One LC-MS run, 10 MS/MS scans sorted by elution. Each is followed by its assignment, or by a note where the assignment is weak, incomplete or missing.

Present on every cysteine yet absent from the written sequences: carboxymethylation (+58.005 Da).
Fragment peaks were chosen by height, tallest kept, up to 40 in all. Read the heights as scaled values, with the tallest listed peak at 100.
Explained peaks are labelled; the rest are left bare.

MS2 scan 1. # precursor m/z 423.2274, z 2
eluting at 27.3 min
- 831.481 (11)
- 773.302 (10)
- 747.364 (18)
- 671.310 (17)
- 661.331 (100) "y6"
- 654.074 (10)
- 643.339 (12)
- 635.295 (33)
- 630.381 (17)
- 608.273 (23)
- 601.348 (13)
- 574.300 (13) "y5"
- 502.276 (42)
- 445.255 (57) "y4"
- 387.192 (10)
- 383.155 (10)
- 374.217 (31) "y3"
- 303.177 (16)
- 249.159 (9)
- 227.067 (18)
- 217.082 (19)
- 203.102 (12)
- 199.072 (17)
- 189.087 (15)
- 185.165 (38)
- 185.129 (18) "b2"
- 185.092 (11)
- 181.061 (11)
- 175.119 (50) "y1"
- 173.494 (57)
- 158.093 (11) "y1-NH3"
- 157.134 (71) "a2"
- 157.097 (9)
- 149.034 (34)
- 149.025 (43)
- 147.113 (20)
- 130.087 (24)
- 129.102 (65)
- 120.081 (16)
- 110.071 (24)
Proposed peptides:
- ALSEAQAR (secure)
Chemical formula: C34H60N12O13
Calculated mass: 844.4403 Da
Error: -0.0 ppm
Measured neutral mass: 844.440 Da

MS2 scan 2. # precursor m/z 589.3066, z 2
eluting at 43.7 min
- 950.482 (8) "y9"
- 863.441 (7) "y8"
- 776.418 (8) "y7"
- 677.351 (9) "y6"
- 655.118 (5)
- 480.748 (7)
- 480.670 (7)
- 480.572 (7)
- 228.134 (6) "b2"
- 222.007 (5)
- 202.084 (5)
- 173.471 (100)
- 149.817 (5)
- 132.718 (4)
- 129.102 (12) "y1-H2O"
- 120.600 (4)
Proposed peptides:
- LNSSVVDTQSK (probable)
Chemical formula: C48H84N14O20
Calculated mass: 1176.5986 Da
Error: +0.0 ppm
Measured neutral mass: 1176.599 Da

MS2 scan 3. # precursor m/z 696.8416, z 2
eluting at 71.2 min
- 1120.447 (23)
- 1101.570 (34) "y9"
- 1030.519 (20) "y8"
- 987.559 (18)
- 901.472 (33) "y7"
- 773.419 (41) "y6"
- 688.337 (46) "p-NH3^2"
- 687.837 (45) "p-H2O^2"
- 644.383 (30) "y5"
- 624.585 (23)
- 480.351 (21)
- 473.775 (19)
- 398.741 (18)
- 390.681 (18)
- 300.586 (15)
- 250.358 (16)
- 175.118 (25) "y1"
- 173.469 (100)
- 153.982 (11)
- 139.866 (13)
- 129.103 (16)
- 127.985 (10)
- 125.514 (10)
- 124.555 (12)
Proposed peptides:
- QYAEQELEQVR (secure)
Chemical formula: C59H93N17O22
Calculated mass: 1391.6681 Da
Error: +0.4 ppm
Measured neutral mass: 1391.669 Da

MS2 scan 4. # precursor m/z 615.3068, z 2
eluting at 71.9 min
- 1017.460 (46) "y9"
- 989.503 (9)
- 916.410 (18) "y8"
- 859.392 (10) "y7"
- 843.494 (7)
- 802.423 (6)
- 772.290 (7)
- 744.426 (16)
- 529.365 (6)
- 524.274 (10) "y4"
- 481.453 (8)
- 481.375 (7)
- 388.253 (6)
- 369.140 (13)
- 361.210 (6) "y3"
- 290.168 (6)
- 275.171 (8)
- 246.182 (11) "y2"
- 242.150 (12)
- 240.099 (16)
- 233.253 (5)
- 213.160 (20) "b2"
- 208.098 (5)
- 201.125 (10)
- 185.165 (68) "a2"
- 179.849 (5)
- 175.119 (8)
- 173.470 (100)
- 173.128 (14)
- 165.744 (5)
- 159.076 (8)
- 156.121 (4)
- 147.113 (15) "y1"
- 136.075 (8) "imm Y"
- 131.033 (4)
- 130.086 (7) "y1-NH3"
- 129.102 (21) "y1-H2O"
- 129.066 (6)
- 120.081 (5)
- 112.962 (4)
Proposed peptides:
- LVTGGYDYDVK (secure)
Chemical formula: C56H84N12O19
Calculated mass: 1228.5976 Da
Error: +1.2 ppm
Measured neutral mass: 1228.599 Da

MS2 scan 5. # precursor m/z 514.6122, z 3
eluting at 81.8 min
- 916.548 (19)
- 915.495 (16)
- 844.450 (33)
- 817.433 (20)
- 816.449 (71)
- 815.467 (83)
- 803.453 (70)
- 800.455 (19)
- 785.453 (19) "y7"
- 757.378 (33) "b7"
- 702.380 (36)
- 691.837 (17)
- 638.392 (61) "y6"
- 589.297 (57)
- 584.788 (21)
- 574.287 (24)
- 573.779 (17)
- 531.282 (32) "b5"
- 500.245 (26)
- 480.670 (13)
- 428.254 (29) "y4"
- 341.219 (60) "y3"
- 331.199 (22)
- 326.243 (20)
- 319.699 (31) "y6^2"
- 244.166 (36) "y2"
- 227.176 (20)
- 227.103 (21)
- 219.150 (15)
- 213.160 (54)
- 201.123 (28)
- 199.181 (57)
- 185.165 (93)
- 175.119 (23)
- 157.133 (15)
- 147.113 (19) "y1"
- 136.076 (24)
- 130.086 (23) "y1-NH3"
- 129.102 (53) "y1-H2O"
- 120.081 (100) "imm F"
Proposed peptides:
- SKESVPEFPLSPPK (secure)
Chemical formula: C71H112N16O22
Calculated mass: 1540.8137 Da
Error: +0.7 ppm
Measured neutral mass: 1540.815 Da

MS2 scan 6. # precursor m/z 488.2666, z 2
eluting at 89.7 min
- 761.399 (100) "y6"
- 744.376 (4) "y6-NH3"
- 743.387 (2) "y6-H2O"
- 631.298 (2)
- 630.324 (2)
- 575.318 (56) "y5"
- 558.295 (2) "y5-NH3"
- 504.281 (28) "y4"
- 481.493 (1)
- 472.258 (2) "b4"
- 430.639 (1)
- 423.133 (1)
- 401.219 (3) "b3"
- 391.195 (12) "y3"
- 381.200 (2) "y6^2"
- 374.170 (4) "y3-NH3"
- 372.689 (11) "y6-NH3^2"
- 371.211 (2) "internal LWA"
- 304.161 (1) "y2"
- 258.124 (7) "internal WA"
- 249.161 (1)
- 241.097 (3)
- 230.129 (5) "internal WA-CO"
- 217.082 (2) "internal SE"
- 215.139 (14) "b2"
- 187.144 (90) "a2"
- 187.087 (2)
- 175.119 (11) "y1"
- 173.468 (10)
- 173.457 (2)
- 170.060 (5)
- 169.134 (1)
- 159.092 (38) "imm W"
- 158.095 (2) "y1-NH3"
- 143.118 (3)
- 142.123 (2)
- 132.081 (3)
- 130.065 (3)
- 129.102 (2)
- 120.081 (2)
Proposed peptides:
- TLWALSER (secure)
Chemical formula: C44H70N12O13
Calculated mass: 974.5185 Da
Error: +0.1 ppm
Measured neutral mass: 974.519 Da

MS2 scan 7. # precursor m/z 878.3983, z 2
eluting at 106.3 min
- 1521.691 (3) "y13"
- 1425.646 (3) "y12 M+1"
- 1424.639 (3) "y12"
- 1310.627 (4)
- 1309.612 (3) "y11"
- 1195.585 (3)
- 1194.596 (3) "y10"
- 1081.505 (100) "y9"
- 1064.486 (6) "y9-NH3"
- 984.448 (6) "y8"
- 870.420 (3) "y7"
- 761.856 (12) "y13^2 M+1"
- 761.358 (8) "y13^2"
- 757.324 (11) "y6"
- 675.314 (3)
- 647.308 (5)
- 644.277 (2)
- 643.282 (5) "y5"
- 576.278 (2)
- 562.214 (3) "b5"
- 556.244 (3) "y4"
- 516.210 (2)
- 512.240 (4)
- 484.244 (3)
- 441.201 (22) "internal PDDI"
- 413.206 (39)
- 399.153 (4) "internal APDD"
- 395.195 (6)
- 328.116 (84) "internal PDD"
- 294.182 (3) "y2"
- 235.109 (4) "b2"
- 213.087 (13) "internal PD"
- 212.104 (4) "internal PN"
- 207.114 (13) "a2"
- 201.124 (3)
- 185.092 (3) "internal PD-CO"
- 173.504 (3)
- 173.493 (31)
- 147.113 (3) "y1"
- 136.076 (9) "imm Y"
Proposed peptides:
- YAPDDIPNINSTCFK (secure)
Chemical formula: C77H114N18O27S
Calculated mass: 1754.7822 Da
Error: -0.1 ppm
Measured neutral mass: 1754.782 Da

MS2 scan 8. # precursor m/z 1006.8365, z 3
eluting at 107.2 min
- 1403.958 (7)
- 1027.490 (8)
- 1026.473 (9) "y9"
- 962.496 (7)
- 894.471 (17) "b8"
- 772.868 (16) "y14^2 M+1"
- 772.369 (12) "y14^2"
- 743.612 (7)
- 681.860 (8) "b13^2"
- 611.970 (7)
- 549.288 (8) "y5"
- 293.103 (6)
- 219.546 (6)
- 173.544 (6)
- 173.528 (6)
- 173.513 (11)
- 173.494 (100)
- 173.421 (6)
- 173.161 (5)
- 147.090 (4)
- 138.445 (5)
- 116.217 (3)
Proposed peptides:
- VVTSEQHIPVSANLPSGYLGYQELGM(ox)GR (uncertain)
Measured neutral mass: 3017.488 Da

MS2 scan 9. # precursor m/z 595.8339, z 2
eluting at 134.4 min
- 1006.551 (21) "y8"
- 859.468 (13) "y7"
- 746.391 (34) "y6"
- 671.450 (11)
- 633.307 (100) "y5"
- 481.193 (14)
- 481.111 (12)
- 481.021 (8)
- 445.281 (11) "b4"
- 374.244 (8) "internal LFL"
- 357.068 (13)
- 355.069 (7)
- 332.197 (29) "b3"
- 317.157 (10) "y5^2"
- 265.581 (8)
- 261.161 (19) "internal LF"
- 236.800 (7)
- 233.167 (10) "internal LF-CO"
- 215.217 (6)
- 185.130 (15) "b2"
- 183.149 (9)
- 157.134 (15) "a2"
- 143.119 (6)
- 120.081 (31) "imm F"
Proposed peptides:
- ALFLLPCISR (probable)
Chemical formula: C55H91N13O14S
Calculated mass: 1189.6529 Da
Error: +0.3 ppm
Measured neutral mass: 1189.653 Da

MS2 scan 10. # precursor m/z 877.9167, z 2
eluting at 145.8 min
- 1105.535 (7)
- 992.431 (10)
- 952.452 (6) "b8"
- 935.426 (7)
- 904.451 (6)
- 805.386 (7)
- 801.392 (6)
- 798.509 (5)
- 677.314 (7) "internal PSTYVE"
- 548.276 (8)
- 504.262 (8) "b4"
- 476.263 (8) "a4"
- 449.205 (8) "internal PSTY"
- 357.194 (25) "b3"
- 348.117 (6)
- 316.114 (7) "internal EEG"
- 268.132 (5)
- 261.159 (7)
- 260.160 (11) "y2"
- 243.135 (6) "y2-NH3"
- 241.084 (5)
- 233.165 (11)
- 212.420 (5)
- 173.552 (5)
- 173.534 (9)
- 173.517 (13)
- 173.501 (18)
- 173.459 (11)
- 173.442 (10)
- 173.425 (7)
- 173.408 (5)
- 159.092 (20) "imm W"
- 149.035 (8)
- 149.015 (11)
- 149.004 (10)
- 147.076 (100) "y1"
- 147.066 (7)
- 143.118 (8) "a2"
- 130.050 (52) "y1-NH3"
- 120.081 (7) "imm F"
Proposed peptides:
- IGWFPSTYVEEEGIQ (probable)
Chemical formula: C82H115N17O26
Calculated mass: 1753.8199 Da
Error: -0.6 ppm
Measured neutral mass: 1753.819 Da

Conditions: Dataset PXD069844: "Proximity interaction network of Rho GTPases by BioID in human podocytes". The biological material was derived from Homo sapiens. Recorded for this sample: material: immortalized podocytes, streptavidin pulldown; treatment: BioID bait Rac1; genotype: nucleotide-free mutant. Proteins were subjected to digestion with trypsin. What were the spectra measured on? Orbitrap Fusion.